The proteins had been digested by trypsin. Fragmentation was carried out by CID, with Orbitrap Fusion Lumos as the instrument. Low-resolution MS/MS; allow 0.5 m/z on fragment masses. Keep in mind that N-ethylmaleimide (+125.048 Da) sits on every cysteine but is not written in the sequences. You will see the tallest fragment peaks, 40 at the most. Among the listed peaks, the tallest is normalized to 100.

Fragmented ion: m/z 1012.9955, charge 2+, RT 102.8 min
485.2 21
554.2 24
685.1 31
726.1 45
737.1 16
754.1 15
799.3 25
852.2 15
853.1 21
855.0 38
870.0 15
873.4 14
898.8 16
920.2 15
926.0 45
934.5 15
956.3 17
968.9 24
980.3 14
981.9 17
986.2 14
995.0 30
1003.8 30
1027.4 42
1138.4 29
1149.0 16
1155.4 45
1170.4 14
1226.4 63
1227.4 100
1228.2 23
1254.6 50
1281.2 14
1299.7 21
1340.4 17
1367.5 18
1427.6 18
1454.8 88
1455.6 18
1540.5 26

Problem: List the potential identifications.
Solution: NANDGVSLVQTAEGALTEVH
Estimated confidence: firm
Lower-ranked matches: -

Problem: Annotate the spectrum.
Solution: 485.2 y(4)+; 726.1 y(7)+ +GAL; 855.0 y(8)+ +E; 926.0 y(9)+ +A; 1027.4 y(10)+ +T; 1155.4 y(11)+ +Q; 1254.6 y(12)+ +V; 1367.5 y(13)+ +L; 1454.8 y(14)+ +S; 920.2 y(18)++; 1170.4 b(12)+; 1299.7 b(13)+ +E; 1427.6 b(15)+ +GA; 1540.5 b(16)+ +L; 1138.4 y(11)-NH3+; 554.2 b(6)-NH3+; 754.1 b(8)-NH3+; 852.2 b(9)-H2O+; 853.1 b(9)-NH3+; 980.3 b(10)-H2O+; 1003.8 precursor-H2O++; 1455.6 y(14)+ isotope

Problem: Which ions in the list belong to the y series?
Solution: y4, y7, y8, y9, y10, y11, y12, y13, y14 and y18.